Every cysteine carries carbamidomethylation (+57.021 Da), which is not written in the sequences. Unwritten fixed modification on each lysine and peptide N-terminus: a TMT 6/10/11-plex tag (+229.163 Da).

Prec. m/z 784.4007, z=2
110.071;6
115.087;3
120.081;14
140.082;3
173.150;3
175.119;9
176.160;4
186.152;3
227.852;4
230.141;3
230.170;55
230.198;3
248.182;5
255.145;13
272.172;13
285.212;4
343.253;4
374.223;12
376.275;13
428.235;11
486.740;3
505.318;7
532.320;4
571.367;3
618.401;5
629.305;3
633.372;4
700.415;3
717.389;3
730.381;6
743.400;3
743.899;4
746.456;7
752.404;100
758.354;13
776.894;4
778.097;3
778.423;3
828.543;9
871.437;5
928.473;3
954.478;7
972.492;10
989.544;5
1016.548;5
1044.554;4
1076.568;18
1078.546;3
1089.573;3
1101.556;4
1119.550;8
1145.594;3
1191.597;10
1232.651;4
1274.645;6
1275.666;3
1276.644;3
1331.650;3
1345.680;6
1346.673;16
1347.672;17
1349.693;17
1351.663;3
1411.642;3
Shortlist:
1) M(ox)DSNELTFIPR (confident)
Precursor error: -3.0 ppm
Cleavages seen: 8 of 10
Organism: Homo sapiens
Observed mass: 1566.787 Da
Order not shown by the fragments: N4-E5, F8-I9
What each peak is:
175.119 → y1
272.172 → y2
532.320 → y4
633.372 → y5
746.456 → y6
989.544 → y8
1076.568 → y9
1191.597 → y10
255.145 → y2-NH3
428.235 → b2-CH4SO
629.305 → b4-CH4SO
758.354 → b5-CH4SO
871.437 → b6-CH4SO
1119.550 → b8-CH4SO
752.404 → precursor-CH4SO^2
120.081 → imm F
230.170 → intact tag

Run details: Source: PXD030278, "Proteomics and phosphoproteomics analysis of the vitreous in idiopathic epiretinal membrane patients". The sample was obtained from Homo sapiens. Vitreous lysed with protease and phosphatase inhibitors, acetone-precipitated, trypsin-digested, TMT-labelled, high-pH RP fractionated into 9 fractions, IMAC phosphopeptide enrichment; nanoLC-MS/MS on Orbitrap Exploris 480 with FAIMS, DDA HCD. Sample conditions: material: vitreous humor. Proteins were cut into peptides with trypsin. Spectra were acquired by HCD fragmentation; the instrument was Orbitrap Exploris 480.